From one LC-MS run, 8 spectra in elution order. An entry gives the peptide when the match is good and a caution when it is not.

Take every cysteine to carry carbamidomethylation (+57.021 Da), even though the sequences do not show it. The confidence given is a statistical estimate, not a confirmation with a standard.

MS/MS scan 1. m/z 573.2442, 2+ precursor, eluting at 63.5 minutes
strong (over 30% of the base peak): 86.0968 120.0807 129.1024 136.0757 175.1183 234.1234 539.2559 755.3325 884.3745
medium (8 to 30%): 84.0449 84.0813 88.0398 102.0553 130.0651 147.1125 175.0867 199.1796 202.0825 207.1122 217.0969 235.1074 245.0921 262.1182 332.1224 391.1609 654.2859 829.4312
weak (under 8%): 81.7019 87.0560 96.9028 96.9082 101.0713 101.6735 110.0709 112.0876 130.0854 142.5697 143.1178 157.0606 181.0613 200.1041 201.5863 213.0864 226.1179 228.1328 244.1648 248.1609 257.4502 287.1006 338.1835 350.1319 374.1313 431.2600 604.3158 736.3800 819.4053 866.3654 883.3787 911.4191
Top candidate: NFETN[+0.9840]SNYR
Certainty: almost certain, 99%
PTMs: deamidation on N5
Molecular formula: C48H68N14O19
Error: -4.1 ppm
Intensity explained: 59%
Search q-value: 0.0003
Observed mass: 1144.474 Da
Fragment assignments: 84.04 = E-H2O immonium, 87.06 = a1, 102.06 = E immonium, 112.09 = R-NH3 immonium, 120.08 = F immonium, 136.08 = Y immonium, 175.12 = y1, 202.08 = SN internal, 234.12 = a2, 245.09 = b2-NH3, 262.12 = b2, 338.18 = y2, 374.13 = b3-NH3, 391.16 = b3, 539.26 = y4, 654.29 = y5, 755.33 = y6, 866.37 = y7-H2O, 884.37 = y7

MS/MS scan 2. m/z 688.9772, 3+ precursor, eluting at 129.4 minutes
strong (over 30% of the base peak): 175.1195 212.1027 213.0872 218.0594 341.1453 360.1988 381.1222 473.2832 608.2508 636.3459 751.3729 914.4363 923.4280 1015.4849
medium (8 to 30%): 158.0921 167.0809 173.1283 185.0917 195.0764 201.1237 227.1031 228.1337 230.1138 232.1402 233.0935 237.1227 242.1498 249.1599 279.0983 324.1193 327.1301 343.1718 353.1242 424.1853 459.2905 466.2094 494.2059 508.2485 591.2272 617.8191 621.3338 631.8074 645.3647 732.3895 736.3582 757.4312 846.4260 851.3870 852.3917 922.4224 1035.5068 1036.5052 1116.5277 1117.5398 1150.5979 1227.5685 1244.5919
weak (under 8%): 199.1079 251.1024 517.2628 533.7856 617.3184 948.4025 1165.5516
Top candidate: CGYINPDQTTYDYIQGR with an M+1 precursor
Certainty: almost certain, 99%
PTMs: only the fixed ones
Molecular formula: C89H130N24O31S
Intensity explained: 69%
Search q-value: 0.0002
Observed mass: 2063.910 Da (M+1 peak)
Fragment assignments: 158.09 = y1-NH3, 175.12 = y1, 185.09 = PD-CO internal, 212.10 = NP internal, 213.09 = PD internal, 218.06 = b2, 228.13 = IN internal, 230.11 = QT internal, 232.14 = y2, 242.15 = IQ internal, 251.10 = YD-CO internal, 279.10 = YD internal, 327.13 = NPD internal, 341.15 = PDQ internal, 343.17 = y3-NH3, 353.12 = a3, 360.20 = y3, 381.12 = b3, 466.21 = a4, 473.28 = y4, 494.21 = b4, 508.25 = y8 2+, 591.23 = b5-NH3, 608.25 = b5, 636.35 = y5, 751.37 = y6, 914.44 = y7, 1015.48 = y8, 1116.53 = y9, 1117.54 = y9 iso1, 1227.57 = y10-NH3, 1244.59 = y10

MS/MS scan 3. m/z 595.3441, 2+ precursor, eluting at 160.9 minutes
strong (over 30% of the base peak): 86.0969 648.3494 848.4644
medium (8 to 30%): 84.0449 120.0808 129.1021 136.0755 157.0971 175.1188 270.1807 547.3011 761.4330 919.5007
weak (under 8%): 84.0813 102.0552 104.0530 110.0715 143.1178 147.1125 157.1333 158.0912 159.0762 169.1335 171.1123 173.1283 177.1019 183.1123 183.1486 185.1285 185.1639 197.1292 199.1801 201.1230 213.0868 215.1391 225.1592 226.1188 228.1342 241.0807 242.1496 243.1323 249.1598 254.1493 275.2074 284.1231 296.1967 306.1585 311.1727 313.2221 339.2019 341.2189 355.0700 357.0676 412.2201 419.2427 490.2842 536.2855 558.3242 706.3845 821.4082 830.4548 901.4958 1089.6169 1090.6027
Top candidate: VGLASLTGALMR with an M+1 precursor
Certainty: almost certain, 99%
PTMs: none
Molecular formula: C51H93N15O15S
Intensity explained: 68%
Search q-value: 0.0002
Observed mass: 1188.674 Da (M+1 peak)
Fragment assignments: 86.10 = L/I immonium, 104.05 = M immonium, 129.10 = a2, 143.12 = GL-CO internal, 157.10 = b2, 157.13 = LA-CO internal, 158.09 = y1-NH3, 159.08 = AS internal, 171.11 = GL internal, 173.13 = SL-CO internal, 175.12 = y1, 183.11 = SL-H2O internal, 185.13 = LA internal, 197.13 = LT-H2O internal, 201.12 = SL internal, 215.14 = LT internal, 242.15 = GLA internal, 270.18 = b3, 306.16 = y2, 313.22 = a4, 341.22 = b4, 419.24 = y3, 490.28 = y4, 547.30 = y5, 648.35 = y6, 761.43 = y7, 830.45 = y8-H2O, 848.46 = y8, 901.50 = y9-H2O, 919.50 = y9, 1089.62 = y11

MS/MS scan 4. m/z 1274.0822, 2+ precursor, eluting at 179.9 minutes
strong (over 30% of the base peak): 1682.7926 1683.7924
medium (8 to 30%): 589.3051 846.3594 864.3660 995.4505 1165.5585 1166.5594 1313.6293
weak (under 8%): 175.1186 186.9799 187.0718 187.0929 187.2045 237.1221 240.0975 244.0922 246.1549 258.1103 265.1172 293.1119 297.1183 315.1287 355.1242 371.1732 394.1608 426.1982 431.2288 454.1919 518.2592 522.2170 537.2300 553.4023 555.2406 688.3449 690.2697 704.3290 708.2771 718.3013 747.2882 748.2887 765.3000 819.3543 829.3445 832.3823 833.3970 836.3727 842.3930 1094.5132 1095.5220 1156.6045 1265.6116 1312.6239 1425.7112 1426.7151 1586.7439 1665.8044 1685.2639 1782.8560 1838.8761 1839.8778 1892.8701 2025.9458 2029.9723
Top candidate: TYEQGEGVPCLFAVYQDASGQAR with an M+1 precursor
Certainty: about even, 45%
Also possible: other (about even, 55%)
Observed mass: 2546.150 Da (M+1 peak)
Fragment assignments: 175.12 = y1, 187.07 = GE internal, 237.12 = a2, 244.09 = QD internal, 246.15 = y2, 265.12 = b2, 293.11 = YE internal, 297.12 = EQG-H2O internal, 315.13 = EQG internal, 371.17 = PCL internal, 394.16 = b3, 431.23 = y4, 518.26 = y5, 522.22 = b4, 589.31 = y6, 688.34 = PCLFAV internal, 690.27 = b6-H2O, 704.33 = y7, 708.28 = b6, 747.29 = b7-H2O, 748.29 = b7-NH3, 765.30 = b7, 832.38 = y8, 833.40 = y15-NH3 2+, 836.37 = a8, 846.36 = b8-H2O, 864.37 = b8, 995.45 = y9, 1094.51 = y10, 1095.52 = y10 iso1, 1165.56 = y11, 1166.56 = y11 iso1, 1312.62 = y12, 1313.63 = y12 iso1, 1425.71 = y13, 1426.72 = y13 iso1, 1682.79 = y15, 1683.79 = y15 iso1, 1838.88 = y17, 1839.88 = y17 iso1

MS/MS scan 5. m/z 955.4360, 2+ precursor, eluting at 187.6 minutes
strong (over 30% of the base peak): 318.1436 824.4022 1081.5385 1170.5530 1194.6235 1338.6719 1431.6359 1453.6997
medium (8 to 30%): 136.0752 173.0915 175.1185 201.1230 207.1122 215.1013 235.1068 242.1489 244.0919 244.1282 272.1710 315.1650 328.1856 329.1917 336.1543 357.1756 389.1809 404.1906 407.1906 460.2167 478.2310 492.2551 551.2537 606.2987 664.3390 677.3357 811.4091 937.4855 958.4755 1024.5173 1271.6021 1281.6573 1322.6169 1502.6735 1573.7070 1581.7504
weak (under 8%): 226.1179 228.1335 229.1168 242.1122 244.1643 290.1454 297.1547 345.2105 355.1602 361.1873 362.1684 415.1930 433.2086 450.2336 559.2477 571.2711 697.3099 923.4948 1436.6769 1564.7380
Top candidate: AYTAACTPDFFLFGGDR with an M+1 precursor
Certainty: almost certain, 99%
PTMs: only the fixed ones
Molecular formula: C87H121N21O26S
Intensity explained: 44%
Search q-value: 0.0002
Observed mass: 1908.857 Da (M+1 peak)
Fragment assignments: 136.08 = Y immonium, 173.09 = TA internal, 175.12 = y1, 207.11 = a2, 226.12 = TAA-H2O internal, 235.11 = b2, 244.13 = TAA internal, 290.15 = y2, 318.14 = b3-H2O, 336.15 = b3, 389.18 = b4-H2O, 404.19 = y4, 407.19 = b4, 450.23 = a5, 460.22 = b5-H2O, 478.23 = b5, 551.25 = y5, 664.34 = y6, 811.41 = y7, 958.48 = y8, 1170.55 = y10, 1271.60 = y11, 1431.64 = y12, 1502.67 = y13, 1573.71 = y14

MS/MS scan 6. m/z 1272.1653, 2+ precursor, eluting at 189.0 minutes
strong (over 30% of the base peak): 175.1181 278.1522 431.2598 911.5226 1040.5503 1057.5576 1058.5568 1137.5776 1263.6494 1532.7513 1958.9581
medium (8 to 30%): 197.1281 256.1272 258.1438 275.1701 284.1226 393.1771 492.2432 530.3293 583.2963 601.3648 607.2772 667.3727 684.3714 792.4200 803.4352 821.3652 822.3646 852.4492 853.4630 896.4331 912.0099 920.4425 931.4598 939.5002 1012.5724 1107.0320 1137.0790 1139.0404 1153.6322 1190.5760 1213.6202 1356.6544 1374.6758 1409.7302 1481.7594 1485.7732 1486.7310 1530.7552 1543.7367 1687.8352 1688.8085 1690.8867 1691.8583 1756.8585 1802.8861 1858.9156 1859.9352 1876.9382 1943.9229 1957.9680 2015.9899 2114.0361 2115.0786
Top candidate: AAKPGEIGQPLYN[+0.9840]LAVVVDDVDMK
Certainty: more likely than not, 75%
Also possible: AAKPGEIGQPLYNLAVVVDDVDMK with an M+1 precursor (less likely, 10%); other (less likely, 15%)
The 1 Da shift has two readings: isotope or deamidation.
Observed mass: 2542.316 Da
Fragment assignments, assuming the first: 278.15 = y2, 284.12 = PGE internal, 393.18 = y3, 492.24 = y4, 607.28 = y5, 667.37 = b7, 803.44 = b16-H2O 2+, 821.37 = y7, 852.45 = b9, 853.46 = b17-NH3 2+, 911.52 = b18 2+, 920.44 = y8, 1137.08 = y21 2+, 1190.58 = b23-NH3 2+, 1263.65 = p-NH3 2+, 1691.86 = y15, 1802.89 = y16-NH3, 1858.92 = y17-H2O, 1859.94 = y17-NH3, 1876.94 = y17

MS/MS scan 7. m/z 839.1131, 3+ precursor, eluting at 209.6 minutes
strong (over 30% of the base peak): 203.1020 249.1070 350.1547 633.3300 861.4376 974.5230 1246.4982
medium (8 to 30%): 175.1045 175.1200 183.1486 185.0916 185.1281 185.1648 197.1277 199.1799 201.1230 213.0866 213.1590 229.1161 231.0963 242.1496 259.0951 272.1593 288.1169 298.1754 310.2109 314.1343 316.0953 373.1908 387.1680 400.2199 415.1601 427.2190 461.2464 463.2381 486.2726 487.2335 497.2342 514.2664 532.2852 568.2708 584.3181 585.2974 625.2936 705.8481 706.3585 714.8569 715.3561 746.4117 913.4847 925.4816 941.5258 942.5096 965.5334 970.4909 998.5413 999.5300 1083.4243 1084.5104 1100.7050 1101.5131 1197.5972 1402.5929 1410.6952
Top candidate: not identified
Observed mass: 2514.317 Da

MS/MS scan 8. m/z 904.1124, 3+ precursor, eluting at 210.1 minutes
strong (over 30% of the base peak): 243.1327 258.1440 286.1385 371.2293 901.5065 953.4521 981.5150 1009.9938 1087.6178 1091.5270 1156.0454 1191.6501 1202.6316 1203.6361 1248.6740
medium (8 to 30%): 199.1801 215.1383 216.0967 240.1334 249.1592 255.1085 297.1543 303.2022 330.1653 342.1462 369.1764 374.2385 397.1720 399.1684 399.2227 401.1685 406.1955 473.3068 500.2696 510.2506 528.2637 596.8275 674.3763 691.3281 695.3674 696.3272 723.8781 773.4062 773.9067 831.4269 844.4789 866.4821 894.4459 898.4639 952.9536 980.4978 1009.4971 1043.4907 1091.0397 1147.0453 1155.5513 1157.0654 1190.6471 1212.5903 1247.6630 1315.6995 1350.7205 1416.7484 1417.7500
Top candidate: N[+0.9840]GILEYIDEDETIDSVGGLEELKR with an M+2 precursor
Certainty: highly likely, 90%
PTMs: deamidation on N1
Molecular formula: C116H186N28O46
Intensity explained: 51%
Observed mass: 2709.315 Da (M+2 peak)
Fragment assignments: 258.14 = a3, 286.14 = b3, 330.17 = TID internal, 371.23 = a4, 399.22 = b4, 406.20 = LEY internal, 500.27 = a5, 510.25 = b5-H2O, 528.26 = b5, 674.38 = y5, 691.33 = b6, 773.41 = y14 2+, 773.91 = y14 2+ iso1, 844.48 = y7, 901.51 = y8, 952.95 = y17 2+, 953.45 = y17 2+ iso1, 1009.50 = y18 2+, 1009.99 = y18 2+ iso1, 1087.62 = y10, 1091.04 = y19 2+, 1147.05 = y20-NH3 2+, 1155.55 = y20 2+, 1156.05 = y20 2+ iso1, 1202.63 = y11, 1203.64 = y11 iso1, 1416.75 = y13, 1417.75 = y13 iso1

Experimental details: Cell pellets lysed in SDT buffer with bead beating and heating; FASP tryptic digestion; nanoLC on 50 cm PepMap C18 column, 260 min gradient, Q Exactive Plus Orbitrap; 13C/12C of peptides by Calis-p. Recorded for this sample: organism: cyanobacterial consortium (Candidatus Phormidium alkaliphilum with heterotrophic bacteria); material: cell pellet; treatment: 13C-bicarbonate (2% 13C); setting: stirred photobioreactor, 16:8 h light:dark. The protease here was trypsin. Precursors were fragmented using HCD.